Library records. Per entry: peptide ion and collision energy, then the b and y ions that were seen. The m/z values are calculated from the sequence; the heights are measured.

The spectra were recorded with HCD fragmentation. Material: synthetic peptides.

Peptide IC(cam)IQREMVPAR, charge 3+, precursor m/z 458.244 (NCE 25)
* mz[172.108] = 19 y3++
* mz[175.119] = 39 y1
* mz[274.122] = 110 b2
* mz[343.209] = 116 y3
* mz[387.206] = 9 b3
* mz[400.708] = 27 b6++
* mz[429.734] = 28 y7++
* mz[442.277] = 34 y4
* mz[466.228] = 11 b7++
* mz[493.764] = 142 y8++
* mz[550.306] = 774 y9++
* mz[573.318] = 16 y5
* mz[630.321] = 999 y10++
* mz[702.360] = 8 y6
* mz[800.408] = 12 b6
* mz[931.449] = 21 b7

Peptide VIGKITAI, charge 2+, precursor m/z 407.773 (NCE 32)
* mz[132.102] = 574 y1
* mz[203.139] = 220 y2
* mz[213.160] = 290 b2
* mz[270.181] = 92 b3
* mz[304.187] = 137 y3
* mz[398.276] = 43 b4
* mz[417.271] = 99 y4
* mz[511.360] = 41 b5
* mz[545.366] = 102 y5
* mz[602.387] = 999 y6
* mz[612.408] = 58 b6
* mz[683.445] = 87 b7
* mz[715.471] = 227 y7

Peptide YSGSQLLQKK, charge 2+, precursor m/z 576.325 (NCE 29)
* mz[147.113] = 215 y1
* mz[251.103] = 347 b2
* mz[275.208] = 218 y2
* mz[308.124] = 13 b3
* mz[395.156] = 50 b4
* mz[403.266] = 169 y3
* mz[422.766] = 75 y7++
* mz[451.277] = 560 y8++
* mz[494.793] = 999 y9++
* mz[516.350] = 257 y4
* mz[523.215] = 18 b5
* mz[629.434] = 249 y5
* mz[636.299] = 63 b6
* mz[749.383] = 35 b7
* mz[757.493] = 172 y6
* mz[844.525] = 176 y7
* mz[877.441] = 48 b8
* mz[901.547] = 796 y8
* mz[988.579] = 608 y9
* mz[1005.536] = 54 b9

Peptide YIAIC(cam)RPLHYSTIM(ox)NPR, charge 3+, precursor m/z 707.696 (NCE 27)
* mz[175.119] = 45 y1
* mz[272.172] = 30 y2
* mz[277.155] = 230 b2
* mz[348.192] = 111 b3
* mz[562.805] = 157 b9++
* mz[567.772] = 34 y9++
* mz[644.337] = 61 b10++
* mz[646.334] = 46 y5
* mz[672.840] = 18 y11++
* mz[687.853] = 24 b11++
* mz[738.377] = 19 b12++
* mz[747.382] = 44 y6
* mz[750.891] = 17 y12++
* mz[777.408] = 25 b6
* mz[830.906] = 190 y13++
* mz[834.414] = 148 y7
* mz[887.448] = 181 y14++
* mz[922.967] = 999 y15++
* mz[979.509] = 72 y16++
* mz[987.544] = 62 b8
* mz[997.477] = 106 y8
* mz[1124.603] = 43 b9

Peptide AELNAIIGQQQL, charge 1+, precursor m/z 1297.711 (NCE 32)
* mz[201.087] = 93 b2
* mz[260.160] = 79 y2
* mz[314.171] = 73 b3
* mz[388.219] = 81 y3
* mz[428.214] = 177 b4
* mz[499.251] = 999 b5
* mz[612.335] = 485 b6
* mz[686.383] = 137 y6
* mz[725.419] = 85 b7
* mz[782.441] = 42 b8
* mz[799.467] = 28 y7
* mz[910.499] = 33 b9
* mz[1038.558] = 36 b10

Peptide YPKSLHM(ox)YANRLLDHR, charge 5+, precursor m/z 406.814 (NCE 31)
* mz[156.593] = 54 y2++
* mz[175.119] = 243 y1
* mz[214.106] = 7 y3++
* mz[261.123] = 25 b2
* mz[270.648] = 4 y4++
* mz[312.178] = 999 y2
* mz[327.190] = 22 y5++
* mz[332.190] = 7 y8+++
* mz[363.700] = 19 b6++
* mz[386.544] = 9 y9+++
* mz[427.205] = 32 y3
* mz[437.218] = 12 b7++
* mz[462.262] = 45 y7++
* mz[476.250] = 14 b4
* mz[481.242] = 67 y11+++
* mz[497.781] = 140 y8++
* mz[518.937] = 16 y12+++
* mz[540.289] = 24 y4
* mz[547.947] = 39 y13+++
* mz[579.312] = 131 y9++
* mz[590.646] = 45 y14+++
* mz[652.830] = 50 y10++
* mz[721.359] = 24 y11++
* mz[821.418] = 11 y13++

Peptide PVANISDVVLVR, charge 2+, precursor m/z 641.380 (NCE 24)
* mz[175.119] = 110 y1
* mz[197.128] = 420 b2
* mz[268.166] = 333 b3
* mz[274.187] = 37 y2
* mz[382.208] = 241 b4
* mz[387.271] = 42 y3
* mz[486.340] = 52 y4
* mz[495.293] = 300 b5
* mz[543.319] = 38 y10++
* mz[585.408] = 104 y5
* mz[700.435] = 143 y6
* mz[787.467] = 999 y7
* mz[900.551] = 342 y8
* mz[1014.594] = 311 y9
* mz[1085.631] = 772 y10
* mz[1184.700] = 49 y11

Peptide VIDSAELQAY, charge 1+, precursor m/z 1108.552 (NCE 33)
* mz[182.081] = 212 y1
* mz[213.160] = 395 b2
* mz[253.118] = 47 y2
* mz[328.187] = 412 b3
* mz[381.177] = 79 y3
* mz[415.219] = 204 b4
* mz[486.256] = 321 b5
* mz[615.298] = 999 b6
* mz[728.383] = 153 b7
* mz[856.441] = 74 b8
* mz[927.478] = 89 b9

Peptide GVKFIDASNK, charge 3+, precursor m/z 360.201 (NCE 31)
* mz[131.081] = 20 y2++
* mz[147.113] = 387 y1
* mz[157.097] = 218 b2
* mz[174.598] = 12 y3++
* mz[210.116] = 27 y4++
* mz[261.156] = 644 y2
* mz[267.630] = 6 y5++
* mz[285.192] = 215 b3
* mz[348.188] = 979 y3
* mz[409.724] = 4 b8++
* mz[419.225] = 846 y4
* mz[432.261] = 999 b4
* mz[461.753] = 72 y8++
* mz[534.252] = 682 y5
* mz[545.345] = 93 b5
* mz[647.336] = 163 y6
* mz[660.372] = 61 b6
* mz[794.404] = 165 y7

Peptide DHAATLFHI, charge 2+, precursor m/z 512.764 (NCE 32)
* mz[132.102] = 22 y1
* mz[253.093] = 999 b2
* mz[269.161] = 629 y2
* mz[324.130] = 284 b3
* mz[395.167] = 83 b4
* mz[416.229] = 146 y3
* mz[447.217] = 71 b8++
* mz[455.251] = 86 y8++
* mz[496.215] = 122 b5
* mz[529.313] = 41 y4
* mz[609.299] = 187 b6
* mz[630.361] = 61 y5
* mz[701.398] = 132 y6
* mz[756.367] = 221 b7
* mz[772.435] = 230 y7
* mz[893.426] = 12 b8

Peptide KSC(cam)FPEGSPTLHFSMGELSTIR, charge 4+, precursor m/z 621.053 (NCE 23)
* mz[175.119] = 67 y1
* mz[238.645] = 39 y4++
* mz[288.203] = 45 y2
* mz[295.187] = 121 y5++
* mz[310.647] = 80 b5++
* mz[375.168] = 145 b6++
* mz[388.219] = 34 y7++
* mz[389.251] = 161 y3
* mz[403.679] = 70 b7++
* mz[447.195] = 145 b8++
* mz[476.283] = 794 y4
* mz[523.233] = 305 b4
* mz[530.277] = 429 y14+++
* mz[559.287] = 57 y15+++
* mz[588.601] = 40 b16+++
* mz[589.367] = 284 y5
* mz[602.787] = 68 b11++
* mz[631.615] = 69 b17+++
* mz[653.660] = 89 y18+++
* mz[746.385] = 80 y13++
* mz[749.329] = 107 b6
* mz[775.431] = 153 y7
* mz[788.367] = 191 b14++
* mz[794.911] = 999 y14++
* mz[806.350] = 146 b7
* mz[838.427] = 143 y15++
* mz[853.887] = 174 b15++
* mz[866.938] = 370 y16++
* mz[882.398] = 248 b16++
* mz[893.382] = 223 b8
* mz[946.919] = 959 b17++
* mz[1003.461] = 123 b18++

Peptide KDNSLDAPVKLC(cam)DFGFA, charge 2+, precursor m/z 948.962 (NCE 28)
* mz[244.129] = 164 b2
* mz[294.145] = 46 y3
* mz[358.172] = 91 b3
* mz[441.213] = 161 y4
* mz[445.204] = 82 b4
* mz[556.240] = 38 y5
* mz[558.288] = 311 b5
* mz[591.330] = 42 b11++
* mz[671.345] = 115 b12++
* mz[673.315] = 999 b6
* mz[716.271] = 84 y6
* mz[728.859] = 533 b13++
* mz[744.352] = 978 b7
* mz[802.393] = 295 b14++
* mz[829.355] = 101 y7
* mz[830.904] = 310 b15++
* mz[841.405] = 59 b8
* mz[904.438] = 705 b16++
* mz[940.473] = 928 b9
* mz[957.450] = 401 y8
* mz[1056.518] = 48 y9
* mz[1068.568] = 186 b10
* mz[1153.571] = 580 y10
* mz[1181.652] = 163 b11
* mz[1224.608] = 346 y11
* mz[1339.635] = 142 y12
* mz[1341.683] = 35 b12
* mz[1452.719] = 13 y13
* mz[1456.710] = 25 b13

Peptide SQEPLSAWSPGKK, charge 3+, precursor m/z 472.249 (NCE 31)
* mz[147.113] = 257 y1
* mz[215.145] = 93 y4++
* mz[216.098] = 802 b2
* mz[258.661] = 76 y5++
* mz[275.208] = 95 y2
* mz[332.229] = 101 y3
* mz[345.140] = 233 b3
* mz[351.700] = 81 y6++
* mz[387.219] = 33 y7++
* mz[429.282] = 999 y4
* mz[430.735] = 98 y8++
* mz[442.193] = 64 b4
* mz[487.277] = 74 y9++
* mz[516.314] = 759 y5
* mz[535.803] = 519 y10++
* mz[555.277] = 87 b5
* mz[600.325] = 102 y11++
* mz[642.309] = 65 b6
* mz[702.393] = 582 y6
* mz[713.346] = 103 b7
* mz[773.430] = 312 y7
* mz[860.462] = 605 y8
* mz[973.547] = 135 y9
* mz[1070.599] = 24 y10

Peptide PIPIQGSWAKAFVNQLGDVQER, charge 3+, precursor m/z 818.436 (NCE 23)
* mz[175.119] = 17 y1
* mz[211.144] = 303 b2
* mz[304.162] = 9 y2
* mz[308.197] = 13 b3
* mz[421.281] = 26 b4
* mz[432.220] = 29 y3
* mz[472.743] = 10 y8++
* mz[529.765] = 29 y9++
* mz[531.289] = 46 y4
* mz[549.340] = 36 b5
* mz[575.324] = 14 b11++
* mz[579.299] = 15 y10++
* mz[646.315] = 33 y5
* mz[648.859] = 17 b12++
* mz[688.352] = 12 y12++
* mz[698.393] = 21 b13++
* mz[703.337] = 257 y6
* mz[752.399] = 10 y13++
* mz[755.414] = 22 b14++
* mz[787.918] = 30 y14++
* mz[816.421] = 137 y7
* mz[819.444] = 28 b15++
* mz[875.986] = 51 b16++
* mz[879.472] = 11 b8
* mz[880.958] = 23 y15++
* mz[904.496] = 9 b17++
* mz[924.474] = 42 y16++
* mz[944.480] = 57 y8
* mz[950.509] = 17 b9
* mz[952.984] = 156 y17++
* mz[962.010] = 12 b18++
* mz[1011.544] = 15 b19++
* mz[1017.014] = 168 y18++
* mz[1058.522] = 86 y9
* mz[1073.556] = 47 y19++
* mz[1122.082] = 999 y20++
* mz[1157.591] = 36 y10
* mz[1178.624] = 10 y21++
* mz[1304.659] = 21 y11
* mz[1375.696] = 19 y12
* mz[1395.778] = 11 b13